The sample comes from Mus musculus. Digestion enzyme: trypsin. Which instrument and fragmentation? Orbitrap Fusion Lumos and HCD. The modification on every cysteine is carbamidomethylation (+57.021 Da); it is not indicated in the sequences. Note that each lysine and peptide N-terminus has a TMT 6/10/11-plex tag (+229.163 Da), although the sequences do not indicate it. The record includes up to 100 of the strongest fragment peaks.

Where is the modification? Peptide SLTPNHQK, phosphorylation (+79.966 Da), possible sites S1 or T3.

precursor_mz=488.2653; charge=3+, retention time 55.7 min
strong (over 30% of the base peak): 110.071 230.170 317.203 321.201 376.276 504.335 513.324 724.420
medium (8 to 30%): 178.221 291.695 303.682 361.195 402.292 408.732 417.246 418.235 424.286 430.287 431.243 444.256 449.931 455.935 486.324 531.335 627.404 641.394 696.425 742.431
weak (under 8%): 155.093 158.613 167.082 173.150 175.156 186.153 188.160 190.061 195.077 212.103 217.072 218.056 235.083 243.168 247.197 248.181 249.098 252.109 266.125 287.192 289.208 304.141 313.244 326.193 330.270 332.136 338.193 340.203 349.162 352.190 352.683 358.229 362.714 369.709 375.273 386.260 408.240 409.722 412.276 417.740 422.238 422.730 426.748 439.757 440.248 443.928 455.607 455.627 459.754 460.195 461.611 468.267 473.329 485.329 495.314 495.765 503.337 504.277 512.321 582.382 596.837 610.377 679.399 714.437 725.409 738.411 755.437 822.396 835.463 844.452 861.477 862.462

T3 bears the modification, and the peptide is SLT(+79.97)PNHQK. Fits T3, not S1: b1+ at 317.203 and b2+ at 430.287.

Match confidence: very high, 99%
Marked peaks:
110.071: imm H
212.103: internal PN
230.170: tag ion
252.109: internal NH
266.125: internal HQ
289.208: a1+
317.203: b1+
321.201: y3++
349.162: internal PNH
369.709: y4-NH3++
376.276: y1+
402.292: a2+
412.276: b2-H2O+
418.235: y5-NH3++
426.748: y5++
430.287: b2+
431.243: b6-H3PO4++
455.607: precursor-H3PO4+++
468.267: y6-H3PO4++
486.324: y2-H2O+
504.335: y2+
513.324: b3-H3PO4+
610.377: b4-H3PO4+
641.394: y3+
724.420: b5-H3PO4+
738.411: y4-NH3+
755.437: y4+
822.396: b5+
835.463: y5-NH3+
861.477: b6-H3PO4+